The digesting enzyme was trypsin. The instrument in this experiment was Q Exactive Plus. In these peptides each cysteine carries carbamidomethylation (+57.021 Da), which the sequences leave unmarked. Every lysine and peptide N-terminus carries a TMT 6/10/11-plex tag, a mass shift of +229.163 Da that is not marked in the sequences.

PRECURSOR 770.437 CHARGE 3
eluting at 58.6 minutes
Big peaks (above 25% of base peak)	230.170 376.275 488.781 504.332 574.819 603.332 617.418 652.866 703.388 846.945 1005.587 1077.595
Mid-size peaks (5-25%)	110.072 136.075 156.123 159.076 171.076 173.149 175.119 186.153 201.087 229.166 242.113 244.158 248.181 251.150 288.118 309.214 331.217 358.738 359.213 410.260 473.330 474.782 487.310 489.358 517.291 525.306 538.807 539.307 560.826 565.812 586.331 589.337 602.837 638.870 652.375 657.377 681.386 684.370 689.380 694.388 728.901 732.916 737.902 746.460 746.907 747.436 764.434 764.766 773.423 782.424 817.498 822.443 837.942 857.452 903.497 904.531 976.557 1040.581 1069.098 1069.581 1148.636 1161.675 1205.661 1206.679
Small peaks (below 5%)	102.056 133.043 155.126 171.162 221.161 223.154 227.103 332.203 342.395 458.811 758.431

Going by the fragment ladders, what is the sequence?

The precursor appears at m/z 770.437 with charge 3+; its neutral mass is 2308.289 Da.

Series: y; read from: C-terminus; start: water plus a proton (19.018):
y1 376.275: +357.257 = K(+229.16)
y2 504.332: +128.057 = Q
y3 617.418: +113.086 = L/I
y4 746.460: +129.042 = E
y5 817.498: +71.038 = A
y6 904.531: +87.033 = S
y7 1005.587: +101.056 = T
y(n) 1161.675: +156.088 = a gap that may be R, or G + V (this step gives no order)
Mass difference, last y ion to MH+: 1147.62 = a stretch of undetermined residues

b ladder (N-terminus first), start = proton (1.007):
b1 359.213: +358.206 = E with the terminal +229.16
b(n) 976.557: +617.344 = a stretch of undetermined residues
b(n) 1077.595: +101.038 = T
b(n) 1148.636: +71.041 = A
b(n) 1205.661: +57.025 = G

Given the precursor mass, the b ion at 1205.661 and the y ion at 1005.587 break bonds that are 99.06 apart: V

That gives E(617.344 Da)TAGVTSAELQK; these steps do not settle the rest. I and L are not distinguished.

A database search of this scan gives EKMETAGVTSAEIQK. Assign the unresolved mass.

617.344 Da is K[TMT6plex]ME, whose residues add up to 617.341.
Whole peptide: calculated 2308.292 Da, measured 2308.289.

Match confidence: 99%
Matched peaks: immonium E at 102.056, int SA at 159.076, int AE at 201.087, tag ion at 230.170, y2-NH3(2+) at 244.158, int SAE at 288.118, y3(2+) at 309.214, a1 at 331.217, b2(2+) at 358.738, b1 at 359.213, y1 at 376.275, y2-NH3 at 487.310, b4(2+) at 488.781, y2 at 504.332, b5(2+) at 539.307, b6-H2O(2+) at 565.812, b6(2+) at 574.819, b7(2+) at 603.332, y3 at 617.418, b8(2+) at 652.866, b9-H2O(2+) at 694.388, b9(2+) at 703.388, b10-H2O(2+) at 737.902, y4 at 746.460, b10(2+) at 746.907, prec-H2O(3+) at 764.434, prec-NH3(3+) at 764.766, b11-H2O(2+) at 773.423, b11(2+) at 782.424, y5 at 817.498, b12-H2O(2+) at 837.942, b12(2+) at 846.945, b13(2+) at 903.497, y6 at 904.531, b4 at 976.557, y7 at 1005.587, b5 at 1077.595, b6 at 1148.636, y9 at 1161.675, b7 at 1205.661